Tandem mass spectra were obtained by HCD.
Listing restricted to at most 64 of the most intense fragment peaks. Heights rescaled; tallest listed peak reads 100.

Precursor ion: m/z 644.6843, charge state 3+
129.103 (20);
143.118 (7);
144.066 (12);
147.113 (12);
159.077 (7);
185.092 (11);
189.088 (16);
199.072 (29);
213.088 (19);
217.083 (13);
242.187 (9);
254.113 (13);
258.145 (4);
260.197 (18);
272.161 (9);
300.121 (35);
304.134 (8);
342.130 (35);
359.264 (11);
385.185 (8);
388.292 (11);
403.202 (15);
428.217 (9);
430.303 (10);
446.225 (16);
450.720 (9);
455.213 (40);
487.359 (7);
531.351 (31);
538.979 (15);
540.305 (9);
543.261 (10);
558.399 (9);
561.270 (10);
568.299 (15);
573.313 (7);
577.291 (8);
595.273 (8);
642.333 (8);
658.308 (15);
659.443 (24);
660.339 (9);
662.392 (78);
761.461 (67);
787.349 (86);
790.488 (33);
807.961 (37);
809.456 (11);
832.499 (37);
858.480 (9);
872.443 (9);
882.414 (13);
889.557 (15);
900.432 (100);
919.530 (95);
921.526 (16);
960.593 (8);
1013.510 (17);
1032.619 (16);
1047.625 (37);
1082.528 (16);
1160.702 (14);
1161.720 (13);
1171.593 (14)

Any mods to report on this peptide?
No modification to report.

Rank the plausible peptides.
KDTTPDELLSAVMTAVLK (confidence 99%)

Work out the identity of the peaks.
mz,ion
129.103,y(1)-18
147.113,y(1)
159.077,internal SA
185.092,internal PD-28
189.088,internal DT-28
199.072,internal DT-18
213.088,internal PD
217.083,internal DT
242.187,y(2)-18
258.145,internal SAV
260.197,y(2)
272.161,internal LSA
304.134,internal MTA
342.130,internal PDE
359.264,y(3)
403.202,internal AVMT
428.217,b(4)-18
430.303,y(4)
446.225,b(4)
450.720,b(8)^2
455.213,internal PDEL
531.351,y(5)
568.299,internal PDELL
577.291,b(11)-18^2
658.308,b(6)
662.392,y(6)
761.461,y(7)
787.349,b(7)
832.499,y(8)
872.443,a(8)
882.414,b(8)-18
900.432,b(8)
919.530,y(9)
1013.510,b(9)
1032.619,y(10)
1171.593,b(11)